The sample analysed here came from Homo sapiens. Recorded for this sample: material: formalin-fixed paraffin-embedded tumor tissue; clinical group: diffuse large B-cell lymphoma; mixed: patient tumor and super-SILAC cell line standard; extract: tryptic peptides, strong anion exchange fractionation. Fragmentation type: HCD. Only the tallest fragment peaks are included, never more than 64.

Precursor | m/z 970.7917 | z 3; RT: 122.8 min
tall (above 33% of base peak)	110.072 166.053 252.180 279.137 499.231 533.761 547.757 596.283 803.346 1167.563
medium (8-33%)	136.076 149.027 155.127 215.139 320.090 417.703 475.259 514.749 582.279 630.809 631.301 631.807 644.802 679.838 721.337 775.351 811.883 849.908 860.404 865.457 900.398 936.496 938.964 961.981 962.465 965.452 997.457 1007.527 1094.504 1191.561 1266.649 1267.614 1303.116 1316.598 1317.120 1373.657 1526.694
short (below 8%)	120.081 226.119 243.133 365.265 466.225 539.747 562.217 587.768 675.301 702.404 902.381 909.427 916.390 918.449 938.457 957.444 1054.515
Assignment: YGPQYGHPPPPPPPPEYGPHADSPVLM(ox)
Conf.: 0.90
Modified residues: oxidation on M27 | Precursor mass error: +1.7 ppm | Bond coverage: 9 of 26 | Species: Homo sapiens
Ions assigned: {"immonium H": 110.072, "immonium Y": 136.076, "y1": 166.053, "y2-CH4SO": 215.139, "internal PQ": 226.119, "y2": 279.137, "y4": 475.259, "b9²⁺": 499.231, "b10²⁺": 547.757, "b11-NH3²⁺": 587.768, "b11²⁺": 596.283, "b12²⁺": 644.802, "a7": 775.351, "b7": 803.346, "y15²⁺": 811.883, "y16²⁺": 860.404, "b8": 900.398, "b9": 997.457, "y20²⁺": 1054.515, "b10": 1094.504, "b11": 1191.561}